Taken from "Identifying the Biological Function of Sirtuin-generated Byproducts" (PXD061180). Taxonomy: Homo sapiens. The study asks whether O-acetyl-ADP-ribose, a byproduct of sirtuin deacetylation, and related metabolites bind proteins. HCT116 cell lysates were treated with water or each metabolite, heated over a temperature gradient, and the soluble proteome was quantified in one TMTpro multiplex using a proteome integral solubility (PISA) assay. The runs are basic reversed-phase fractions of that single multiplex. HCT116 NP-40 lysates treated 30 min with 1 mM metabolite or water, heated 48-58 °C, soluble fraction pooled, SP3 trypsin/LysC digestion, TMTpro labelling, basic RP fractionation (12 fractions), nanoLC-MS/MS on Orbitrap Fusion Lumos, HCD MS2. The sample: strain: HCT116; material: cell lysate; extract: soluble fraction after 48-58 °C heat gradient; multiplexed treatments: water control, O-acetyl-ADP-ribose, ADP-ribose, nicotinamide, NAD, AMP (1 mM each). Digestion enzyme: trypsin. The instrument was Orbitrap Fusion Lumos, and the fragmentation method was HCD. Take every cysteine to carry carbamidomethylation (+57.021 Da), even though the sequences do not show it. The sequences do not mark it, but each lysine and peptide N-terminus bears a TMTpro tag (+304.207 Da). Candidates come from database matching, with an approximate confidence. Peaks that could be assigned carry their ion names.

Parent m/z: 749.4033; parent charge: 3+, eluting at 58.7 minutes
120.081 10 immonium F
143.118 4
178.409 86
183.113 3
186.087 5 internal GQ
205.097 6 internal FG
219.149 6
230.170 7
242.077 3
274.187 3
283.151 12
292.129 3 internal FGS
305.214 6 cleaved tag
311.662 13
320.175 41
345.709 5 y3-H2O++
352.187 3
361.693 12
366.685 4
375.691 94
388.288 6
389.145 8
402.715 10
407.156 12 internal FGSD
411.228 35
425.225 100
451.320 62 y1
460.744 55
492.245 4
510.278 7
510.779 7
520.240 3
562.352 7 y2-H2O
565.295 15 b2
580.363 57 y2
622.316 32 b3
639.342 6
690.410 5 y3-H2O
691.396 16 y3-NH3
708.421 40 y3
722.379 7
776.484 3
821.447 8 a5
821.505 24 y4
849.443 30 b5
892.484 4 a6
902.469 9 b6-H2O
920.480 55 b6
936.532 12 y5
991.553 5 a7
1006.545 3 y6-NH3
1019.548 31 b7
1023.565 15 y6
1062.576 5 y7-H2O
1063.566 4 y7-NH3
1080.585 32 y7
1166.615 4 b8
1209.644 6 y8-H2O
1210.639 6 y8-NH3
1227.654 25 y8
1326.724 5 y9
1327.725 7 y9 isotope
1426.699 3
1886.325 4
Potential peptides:
1. YD(-h2o)GQVAVFGSDLQEK [90%]
Modifications: dehydration on D2
Formula: C89[13C]14H158N20[15N]4O31
Precursor mass error: +0.2 ppm
Intensity explained: 51%
Bond coverage: 12 of 14
Source protein: Ubiquitin-like modifier-activating enzyme 1 (UBA1, P22314)
Position in protein: 451-465